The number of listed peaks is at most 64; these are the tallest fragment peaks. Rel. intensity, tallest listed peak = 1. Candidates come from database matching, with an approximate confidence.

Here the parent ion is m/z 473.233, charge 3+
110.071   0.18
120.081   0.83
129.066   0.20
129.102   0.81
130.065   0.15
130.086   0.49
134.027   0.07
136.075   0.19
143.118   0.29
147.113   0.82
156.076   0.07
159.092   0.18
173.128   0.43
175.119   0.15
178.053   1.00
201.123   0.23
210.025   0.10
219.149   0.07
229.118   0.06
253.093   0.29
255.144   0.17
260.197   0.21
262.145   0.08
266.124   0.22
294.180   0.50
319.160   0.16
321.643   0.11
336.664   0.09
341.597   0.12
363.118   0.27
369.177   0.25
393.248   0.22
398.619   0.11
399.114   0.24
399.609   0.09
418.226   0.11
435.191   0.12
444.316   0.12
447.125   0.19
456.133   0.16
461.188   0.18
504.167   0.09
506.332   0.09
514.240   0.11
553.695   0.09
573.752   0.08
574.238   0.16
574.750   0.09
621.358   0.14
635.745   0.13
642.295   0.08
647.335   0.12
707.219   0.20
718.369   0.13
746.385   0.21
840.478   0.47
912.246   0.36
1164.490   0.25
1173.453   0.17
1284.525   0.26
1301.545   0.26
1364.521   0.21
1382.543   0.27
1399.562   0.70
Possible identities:
1) [+57.0215]-AHFTWATQVGDK (65%)
2) AH[+57.0215]FTWATQVGDK (20%)
Too few site-determining ions to place the modification firmly.
Peak annotations, taking the likeliest candidate: 110.071 = Imm-H | 120.081 = Imm-F | 129.066 = b1 | 129.102 = y1-18 | 130.086 = y1-17 | 147.113 = y1 | 159.092 = Imm-W | 266.124 = b2 | 319.160 = y3 | 418.226 = y4 | 514.240 = b4 | 647.335 = y6 | 718.369 = y7

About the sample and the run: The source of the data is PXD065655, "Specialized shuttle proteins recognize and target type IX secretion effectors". The biological source of the sample is Flavobacterium johnsoniae. The sample: strain: CJ1827 (streptomycin-resistant derivative of ATCC 17061); material: cell lysate; medium: Casitone Yeast Extract (CYE); extract: anti-GFP co-immunoprecipitation after DSSO cross-linking. Enzyme used for proteolysis: trypsin. The instrument in this experiment was Q Exactive Plus. Fragment peaks have been charge-reduced to 1+ wherever their charge could be determined.